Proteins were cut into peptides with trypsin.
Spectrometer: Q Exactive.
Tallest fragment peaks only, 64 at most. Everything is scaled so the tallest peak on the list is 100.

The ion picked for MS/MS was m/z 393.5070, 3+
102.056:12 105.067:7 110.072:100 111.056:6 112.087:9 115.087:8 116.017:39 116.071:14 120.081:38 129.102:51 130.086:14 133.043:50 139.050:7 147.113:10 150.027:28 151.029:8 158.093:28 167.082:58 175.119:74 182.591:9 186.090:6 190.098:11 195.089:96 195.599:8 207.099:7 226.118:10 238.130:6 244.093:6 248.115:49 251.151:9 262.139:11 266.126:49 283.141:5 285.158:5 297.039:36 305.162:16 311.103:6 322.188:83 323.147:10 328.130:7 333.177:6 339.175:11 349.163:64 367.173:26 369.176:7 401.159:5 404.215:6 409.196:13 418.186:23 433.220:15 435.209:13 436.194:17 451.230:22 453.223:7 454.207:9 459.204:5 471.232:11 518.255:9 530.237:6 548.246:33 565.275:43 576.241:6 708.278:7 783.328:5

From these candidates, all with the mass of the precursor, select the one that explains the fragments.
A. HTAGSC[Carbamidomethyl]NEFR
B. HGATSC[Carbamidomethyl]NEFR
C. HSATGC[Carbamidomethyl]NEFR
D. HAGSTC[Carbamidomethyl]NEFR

B (HGATSC[Carbamidomethyl]NEFR).

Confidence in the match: 0.99
Assigned peaks:
110.072	imm H
195.089	b2
322.188	y2
175.119	y1
349.163	b4-H2O
133.043	imm C(cam)
266.126	b3
248.115	b3-H2O
565.275	y4
120.081	imm F
548.246	y4-NH3
158.093	y1-NH3
367.173	b4
451.230	y3
436.194	b5-H2O
305.162	y2-NH3
433.220	y3-H2O
102.056	imm E
226.118	y3^2+
112.087	imm R-NH3
454.207	b5
708.278	y5-NH3
238.130	a3
244.093	internal NE
283.141	y4^2+